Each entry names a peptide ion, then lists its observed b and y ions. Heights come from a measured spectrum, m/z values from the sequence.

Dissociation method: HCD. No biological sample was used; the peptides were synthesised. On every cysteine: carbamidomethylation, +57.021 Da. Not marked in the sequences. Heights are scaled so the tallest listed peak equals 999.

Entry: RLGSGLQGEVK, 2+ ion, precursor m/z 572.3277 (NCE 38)
147.113, 939 y1;
246.181, 395 y2;
385.219, 135 b8^2;
432.245, 123 y4;
471.267, 110 b5;
584.352, 388 b6;
712.410, 201 b7;
769.432, 353 b8;
898.474, 999 b9

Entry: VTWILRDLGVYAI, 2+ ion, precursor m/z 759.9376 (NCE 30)
132.102, 180 y1;
201.123, 128 b2;
203.139, 277 y2;
366.202, 149 y3;
527.806, 78 b9^2;
769.472, 51 b6;
884.499, 75 b7;
906.504, 78 y8;
997.583, 95 b8;
1019.588, 136 y9;
1054.604, 372 b9;
1132.672, 60 y10;
1153.673, 999 b10;
1316.736, 256 b11;
1318.752, 56 y11;
1387.773, 122 b12;
1419.799, 40 y12

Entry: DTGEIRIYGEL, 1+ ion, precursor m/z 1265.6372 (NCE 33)
403.146, 273 b4;
516.230, 117 b5;
672.331, 194 b6;
750.414, 134 y6;
785.415, 42 b7;
863.499, 676 y7;
948.479, 41 b8;
1005.500, 39 b9;
1134.543, 194 b10;
1150.610, 999 y10

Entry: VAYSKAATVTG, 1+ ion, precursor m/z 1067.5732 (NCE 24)
421.208, 39 b4;
549.303, 88 b5;
620.340, 193 b6;
647.372, 44 y7;
691.377, 290 b7;
792.425, 296 b8;
891.493, 999 b9;
992.541, 343 b10

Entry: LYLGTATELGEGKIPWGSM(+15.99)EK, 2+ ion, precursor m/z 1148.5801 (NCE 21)
277.155, 1 b2;
567.244, 2 y5;
849.435, 2 b8;
850.376, 19 y7;
953.964, 2 y18^2;
962.519, 2 b9;
963.460, 3 y8;
1011.006, 3 b19^2;
1075.527, 2 b20^2;
1148.577, 999 y10;
1148.583, 999 b11;
1205.605, 1 b12;
1333.700, 2 b13;
1446.784, 13 b14;
1729.916, 1 b16